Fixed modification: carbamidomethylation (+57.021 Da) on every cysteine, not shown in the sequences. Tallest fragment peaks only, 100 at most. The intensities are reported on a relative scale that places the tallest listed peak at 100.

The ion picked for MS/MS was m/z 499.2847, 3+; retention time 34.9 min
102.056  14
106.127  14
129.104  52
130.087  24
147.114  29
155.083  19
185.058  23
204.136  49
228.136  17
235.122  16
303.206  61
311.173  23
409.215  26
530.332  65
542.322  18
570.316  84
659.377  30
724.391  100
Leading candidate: VRAWGPGLEGGIVGK [99%]
Chemical formula: C68H110N20O18 | Theoretical neutral mass: 1494.8307 Da | Precursor error: +1.1 ppm | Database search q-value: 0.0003 | Organism: Mus musculus
Interpreted peaks:
| m/z | ion |
|---|---|
| 102.056 | imm(E) |
| 129.104 | y1-H2O |
| 130.087 | y1-NH3 |
| 147.114 | y1 |
| 155.083 | internal GP |
| 204.136 | y2 |
| 228.136 | internal GGI |
| 303.206 | y3 |
| 530.332 | y6 |
| 542.322 | a5 |
| 570.316 | b5 |
| 659.377 | y7 |
| 724.391 | b7 |

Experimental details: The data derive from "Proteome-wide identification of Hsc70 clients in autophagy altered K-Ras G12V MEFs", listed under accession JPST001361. Species sampled: Mus musculus. The digestion used trypsin. Tandem mass spectra were obtained on Q Exactive.